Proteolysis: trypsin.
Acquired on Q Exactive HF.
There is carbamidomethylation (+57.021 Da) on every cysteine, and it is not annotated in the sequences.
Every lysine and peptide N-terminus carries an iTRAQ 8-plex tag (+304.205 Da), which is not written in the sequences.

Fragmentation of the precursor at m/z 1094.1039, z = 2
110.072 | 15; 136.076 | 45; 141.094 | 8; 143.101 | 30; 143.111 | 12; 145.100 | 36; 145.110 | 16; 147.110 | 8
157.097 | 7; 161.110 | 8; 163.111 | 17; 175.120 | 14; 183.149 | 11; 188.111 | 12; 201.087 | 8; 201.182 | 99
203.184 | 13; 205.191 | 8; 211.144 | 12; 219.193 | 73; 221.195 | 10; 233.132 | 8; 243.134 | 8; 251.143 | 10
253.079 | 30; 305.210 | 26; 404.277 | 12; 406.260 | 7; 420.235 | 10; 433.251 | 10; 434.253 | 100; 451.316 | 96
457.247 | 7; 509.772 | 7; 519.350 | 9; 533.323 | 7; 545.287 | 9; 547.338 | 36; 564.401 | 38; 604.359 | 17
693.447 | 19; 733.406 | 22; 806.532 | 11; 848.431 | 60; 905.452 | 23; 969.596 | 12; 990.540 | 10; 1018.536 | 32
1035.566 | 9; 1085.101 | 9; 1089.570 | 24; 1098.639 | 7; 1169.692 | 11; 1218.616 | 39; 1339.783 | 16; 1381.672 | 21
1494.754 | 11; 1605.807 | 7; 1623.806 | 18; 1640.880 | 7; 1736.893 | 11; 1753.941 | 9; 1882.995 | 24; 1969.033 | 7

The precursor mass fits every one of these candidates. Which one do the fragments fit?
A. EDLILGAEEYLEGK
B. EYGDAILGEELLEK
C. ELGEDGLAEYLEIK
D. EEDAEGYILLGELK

Option C. In terms of matched b and y ions, the counts are 4 for A, 8 for B, 23 for C and 8 for D.

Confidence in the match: 99%
Fragment ions:
136.076,imm Y
201.087,internal-AE
243.134,internal-LE
305.210,cleaved tag
406.260,a1
434.253,b1
451.316,y1
519.350,a2
547.338,b2
564.401,y2
604.359,b3
693.447,y3
733.406,b4
806.532,y4
848.431,b5
905.452,b6
969.596,y5
990.540,a7
1018.536,b7
1085.101,p-H2O++
1089.570,b8
1098.639,y6
1169.692,y7
1218.616,b9
1339.783,y9
1381.672,b10
1494.754,b11
1605.807,b12-H2O
1623.806,b12
1640.880,y12
1736.893,b13
1753.941,y13